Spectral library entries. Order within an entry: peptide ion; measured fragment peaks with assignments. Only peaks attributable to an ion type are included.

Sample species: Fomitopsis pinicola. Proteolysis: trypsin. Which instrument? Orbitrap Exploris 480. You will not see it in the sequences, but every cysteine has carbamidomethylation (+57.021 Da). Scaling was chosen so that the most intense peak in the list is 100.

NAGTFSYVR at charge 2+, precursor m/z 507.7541
120.081;57 <immonium F>,
136.076;31 <immonium Y>,
158.092;100 <a2+>,
175.119;39 <y1+>,
186.088;45 <b2+>,
437.246;14 <y3+>,
524.285;45 <y4+>,
671.352;38 <y5+>,
772.398;30 <y6+>,
829.420;92 <y7+>
Posterior probability: 0.99

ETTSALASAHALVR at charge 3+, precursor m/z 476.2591
175.120;59 <y1+>,
203.103;25 <a2+>,
213.088;27 <b2-H2O+>,
242.114;25 <internal TSA-H2O>,
260.127;34 <internal TSA>,
298.185;25 <y5++>,
377.222;59 <y7++>,
412.742;70 <y8++>,
469.284;30 <y9++>,
504.802;37 <y10++>,
548.312;34 <y11++>,
595.364;38 <y5+>,
666.407;41 <y6+>,
753.442;100 <y7+>,
824.475;86 <y8+>
Posterior probability: 0.99

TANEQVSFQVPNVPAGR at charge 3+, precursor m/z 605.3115
120.081;47 <immonium F>,
145.097;6 <a2+>,
158.093;6 <y1-NH3+>,
175.119;32 <y1+>,
311.172;11 <internal VPN>,
355.701;21 <y7++>,
383.205;7 <y4-NH3+>,
400.231;32 <y4+>,
416.180;6 <b4+>,
499.303;6 <y5+>,
526.229;6 <b5-H2O+>,
544.243;7 <b5+>,
613.344;12 <y6+>,
626.285;5 <b6-NH3+>,
643.307;8 <b6+>,
693.367;6 <y7-NH3+>,
710.395;100 <y7+>,
730.340;5 <b7+>,
809.465;7 <y8+>
Posterior probability: 0.99

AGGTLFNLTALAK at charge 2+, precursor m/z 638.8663
120.081;100 <immonium F>,
129.066;16 <b2+>,
129.103;68 <y1-H2O+>,
147.113;29 <y1+>,
186.088;20 <b3+>,
201.123;16 <y2-NH3+>,
216.098;17 <internal GGT>,
218.150;27 <y2+>,
269.124;43 <b4-H2O+>,
286.178;23 <internal LTA>,
287.137;30 <b4+>,
331.233;31 <y3+>,
382.209;31 <b5-H2O+>,
402.273;30 <y4+>,
503.317;31 <y5+>,
529.286;17 <b6-H2O+>,
616.412;31 <y6+>,
730.447;38 <y7+>,
877.516;86 <y8+>,
990.593;23 <y9+>
Posterior probability: 0.99

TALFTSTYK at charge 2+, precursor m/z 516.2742
120.081;41 <immonium F>,
129.102;20 <y1-H2O+>,
130.086;9 <y1-NH3+>,
136.076;30 <immonium Y>,
145.097;100 <a2+>,
147.113;16 <y1+>,
157.134;9 <internal AL-CO>,
173.092;67 <b2+>,
185.129;5 <internal AL>,
233.166;9 <internal LF-CO>,
249.124;5 <internal FT>,
261.159;4 <internal LF>,
268.169;3 <b3-H2O+>,
286.176;7 <b3+>,
310.176;15 <y2+>,
362.208;4 <internal LFT>,
411.225;9 <y3+>,
453.197;3 <internal TSTY>,
498.254;13 <y4+>,
599.303;35 <y5+>,
728.368;6 <y6-H2O+>,
746.372;52 <y6+>,
841.448;6 <y7-H2O+>,
859.455;33 <y7+>,
930.495;7 <y8+>
Posterior probability: 0.99